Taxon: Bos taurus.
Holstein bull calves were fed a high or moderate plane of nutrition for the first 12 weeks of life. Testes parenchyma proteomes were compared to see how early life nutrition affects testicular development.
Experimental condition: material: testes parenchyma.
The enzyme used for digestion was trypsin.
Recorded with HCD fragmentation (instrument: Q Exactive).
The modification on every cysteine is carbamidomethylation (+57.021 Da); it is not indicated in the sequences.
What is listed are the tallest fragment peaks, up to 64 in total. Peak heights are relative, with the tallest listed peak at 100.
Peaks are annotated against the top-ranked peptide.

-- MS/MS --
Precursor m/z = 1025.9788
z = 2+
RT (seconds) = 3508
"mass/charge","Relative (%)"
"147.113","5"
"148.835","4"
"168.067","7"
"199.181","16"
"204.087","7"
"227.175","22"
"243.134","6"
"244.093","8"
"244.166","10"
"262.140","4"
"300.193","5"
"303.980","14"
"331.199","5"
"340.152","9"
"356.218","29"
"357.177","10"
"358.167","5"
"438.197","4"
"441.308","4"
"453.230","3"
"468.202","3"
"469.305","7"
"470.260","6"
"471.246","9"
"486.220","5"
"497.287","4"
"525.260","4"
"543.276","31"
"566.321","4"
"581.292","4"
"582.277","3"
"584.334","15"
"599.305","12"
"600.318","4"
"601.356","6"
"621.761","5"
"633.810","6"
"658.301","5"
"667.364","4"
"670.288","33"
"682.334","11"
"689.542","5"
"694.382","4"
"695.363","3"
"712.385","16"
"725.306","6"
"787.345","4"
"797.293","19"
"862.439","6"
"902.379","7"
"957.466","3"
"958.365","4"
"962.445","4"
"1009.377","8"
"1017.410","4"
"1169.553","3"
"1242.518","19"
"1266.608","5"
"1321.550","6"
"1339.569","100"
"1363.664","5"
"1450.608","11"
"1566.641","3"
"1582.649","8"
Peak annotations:
- 147.113: y1
- 244.166: y2
- 331.199: y3
- 543.276: y5
- 658.301: y6
- 787.345: y7
- 902.379: y8
- 1017.410: y9
- 1242.518: y11
- 621.761: y11++
- 1339.569: y12
- 670.288: y12++
- 1582.649: y14
- 227.175: b2
- 356.218: b3
- 469.305: b4
- 584.334: b5
- 712.385: b6
- 525.260: y5-H2O
- 1321.550: y12-H2O
- 1450.608: y13-NH3
- 725.306: y13-H2O++
- 566.321: b5-H2O
- 694.382: b6-H2O
- 695.363: b6-NH3
- 199.181: a2
- 441.308: a4
- 243.134: internal-LE
- 244.093: internal-DQ
- 357.177: internal-LDQ
- 438.197: internal-DQPP
- 471.246: internal-LELD
- 486.220: internal-ELDQ
Proposed peptides:
- LLELDQPPQDDEDPDSPK, 0.99
Molecular formula: C87H135N21O36
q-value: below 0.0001
Observed mass: 2049.943 Da
Order not shown by the fragments: P8-Q9, P14-D15